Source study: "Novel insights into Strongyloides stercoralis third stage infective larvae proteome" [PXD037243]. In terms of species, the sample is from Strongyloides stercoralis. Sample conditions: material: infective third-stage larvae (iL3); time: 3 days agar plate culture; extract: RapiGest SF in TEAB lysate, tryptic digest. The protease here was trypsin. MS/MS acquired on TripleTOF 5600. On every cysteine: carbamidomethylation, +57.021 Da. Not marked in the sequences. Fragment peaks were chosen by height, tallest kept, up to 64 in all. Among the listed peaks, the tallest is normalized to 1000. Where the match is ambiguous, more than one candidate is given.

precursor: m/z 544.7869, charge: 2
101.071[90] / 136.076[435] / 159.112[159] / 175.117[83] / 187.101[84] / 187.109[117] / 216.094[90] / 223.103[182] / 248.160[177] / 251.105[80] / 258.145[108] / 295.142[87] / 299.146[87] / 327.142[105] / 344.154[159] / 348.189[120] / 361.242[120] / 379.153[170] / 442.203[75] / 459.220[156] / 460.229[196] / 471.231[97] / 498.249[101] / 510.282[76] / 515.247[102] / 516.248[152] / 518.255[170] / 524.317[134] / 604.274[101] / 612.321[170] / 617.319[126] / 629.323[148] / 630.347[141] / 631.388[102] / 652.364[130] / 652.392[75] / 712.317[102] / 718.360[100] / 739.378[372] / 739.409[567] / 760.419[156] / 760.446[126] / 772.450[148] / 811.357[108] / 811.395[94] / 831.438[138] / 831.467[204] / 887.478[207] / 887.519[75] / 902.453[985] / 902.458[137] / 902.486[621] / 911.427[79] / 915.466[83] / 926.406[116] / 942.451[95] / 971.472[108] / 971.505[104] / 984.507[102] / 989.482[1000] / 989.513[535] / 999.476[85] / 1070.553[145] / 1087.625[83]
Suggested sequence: VSYSQYLTK
Est. probability: 99%
Alternatives: nothing close
PTMs: none | Formula: C50H77N11O16 | Monoisotopic mass: 1087.5550 Da | Precursor mass error: +3.9 ppm | Intensity explained: 29% | Bond coverage: 8 of 8 | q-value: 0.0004 | Protein's organism: Strongyloides stercoralis | Neutral mass: 1087.559 Da
Peak identities: 248.160 [y2], 361.242 [y3], 524.317 [y4], 652.364 [y5], 739.409 [y6], 902.458 [y7], 989.482 [y8], 187.109 [b2], 942.451 [b8], 971.472 [y8-H2O], 159.112 [a2], 101.071 [imm. Q], 136.076 [imm. Y]